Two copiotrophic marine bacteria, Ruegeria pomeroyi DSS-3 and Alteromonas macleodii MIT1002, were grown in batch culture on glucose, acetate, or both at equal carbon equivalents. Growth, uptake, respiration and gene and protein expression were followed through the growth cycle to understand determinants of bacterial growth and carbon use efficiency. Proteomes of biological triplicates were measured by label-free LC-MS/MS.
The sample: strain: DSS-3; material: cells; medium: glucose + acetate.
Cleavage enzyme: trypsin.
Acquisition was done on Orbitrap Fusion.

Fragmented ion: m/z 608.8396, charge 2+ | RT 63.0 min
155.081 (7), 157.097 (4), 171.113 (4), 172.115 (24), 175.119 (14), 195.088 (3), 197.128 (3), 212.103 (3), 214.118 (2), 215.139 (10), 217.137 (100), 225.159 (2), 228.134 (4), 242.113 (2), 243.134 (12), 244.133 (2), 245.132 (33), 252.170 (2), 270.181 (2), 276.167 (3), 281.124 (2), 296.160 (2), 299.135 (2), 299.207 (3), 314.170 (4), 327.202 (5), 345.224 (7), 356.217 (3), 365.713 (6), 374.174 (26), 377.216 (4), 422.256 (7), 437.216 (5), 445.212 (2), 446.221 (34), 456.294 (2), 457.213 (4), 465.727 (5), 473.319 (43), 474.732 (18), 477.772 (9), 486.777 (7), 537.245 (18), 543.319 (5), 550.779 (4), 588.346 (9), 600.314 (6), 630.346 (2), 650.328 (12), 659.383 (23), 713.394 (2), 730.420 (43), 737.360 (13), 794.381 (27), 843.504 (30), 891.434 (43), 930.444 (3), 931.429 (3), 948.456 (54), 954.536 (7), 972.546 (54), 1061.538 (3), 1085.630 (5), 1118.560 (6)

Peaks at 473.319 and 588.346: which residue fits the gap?
The gap amounts to 115.027; the matching residue is aspartate (D) at residue mass 115.027.

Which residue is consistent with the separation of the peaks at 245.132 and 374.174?
Subtraction gives 129.042, which matches the residue mass of glutamate (E) (129.043).

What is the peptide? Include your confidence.
MIELAADKGIR
Confidence in the match: 99%

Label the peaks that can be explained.
175.119 is y1+, 345.224 is y3+, 473.319 is y4+, 588.346 is y5+, 659.383 is y6+, 730.420 is y7+, 365.713 is y7++, 843.504 is y8+, 422.256 is y8++, 972.546 is y9+, 486.777 is y9++, 1085.630 is y10+, 543.319 is y10++, 245.132 is b2+, 374.174 is b3+, 456.294 is y4-NH3+, 713.394 is y7-NH3+, 954.536 is y9-H2O+, 477.772 is y9-H2O++, 217.137 is a2+, 171.113 is GI internal, 215.139 is IE-CO internal, 243.134 is IE internal, 296.160 is ELA-H2O internal, 299.207 is KGI internal, 314.170 is ELA internal, 356.217 is IEL internal
Apparently also in the isolation window: VGIGPGSIC(+57.02)TTR, charge 2, m/z 609.32; its peaks: 157.097 is b2+, 270.181 is b3+, 276.167 is y2+, 327.202 is b4+, 377.216 is y3+, 537.245 is y4+, 650.328 is y5+, 737.360 is y6+, 794.381 is y7+, 891.434 is y8+, 948.456 is y9+, 1061.538 is y10+, 1118.560 is y11+